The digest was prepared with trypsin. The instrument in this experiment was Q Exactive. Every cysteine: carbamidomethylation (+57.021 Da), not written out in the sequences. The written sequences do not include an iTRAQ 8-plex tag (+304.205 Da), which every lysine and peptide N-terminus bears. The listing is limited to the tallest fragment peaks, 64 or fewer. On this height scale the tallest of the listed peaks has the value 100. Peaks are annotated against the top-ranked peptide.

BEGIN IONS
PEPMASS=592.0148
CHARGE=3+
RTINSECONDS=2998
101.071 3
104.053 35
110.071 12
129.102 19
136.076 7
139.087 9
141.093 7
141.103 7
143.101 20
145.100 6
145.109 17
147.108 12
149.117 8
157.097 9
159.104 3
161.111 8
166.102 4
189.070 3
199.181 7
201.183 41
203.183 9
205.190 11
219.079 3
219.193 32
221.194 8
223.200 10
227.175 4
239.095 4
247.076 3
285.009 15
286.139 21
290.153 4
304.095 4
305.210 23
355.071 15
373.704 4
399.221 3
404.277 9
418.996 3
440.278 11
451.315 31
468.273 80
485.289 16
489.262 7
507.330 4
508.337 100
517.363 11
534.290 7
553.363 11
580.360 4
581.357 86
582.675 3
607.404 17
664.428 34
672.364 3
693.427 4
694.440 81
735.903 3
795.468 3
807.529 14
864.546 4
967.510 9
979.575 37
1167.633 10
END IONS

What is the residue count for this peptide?
Residue count: 11.

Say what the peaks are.
451.315  y1 +K
508.337  y2 +G
607.404  y3 +V
664.428  y4 +G
795.468  y5 +M
967.510  y7 +GD
468.273  b1 +Y
581.357  b2 +I
694.440  b3 +I
807.529  b4 +I
864.546  b5 +G
979.575  b6 +D
1167.633  b8 +MG
440.278  a1
553.363  a2
129.102  internal GV-CO
157.097  internal GV
189.070  internal MG
199.181  internal II-CO
227.175  internal II
286.139  internal IGD
304.095  internal GDM
399.221  internal IIGD
104.053  Imm-M
136.076  Imm-Y
305.210  cleaved tag

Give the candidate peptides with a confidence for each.
YIIIGDMGVGK, 99%

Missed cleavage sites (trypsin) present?
Count: 0.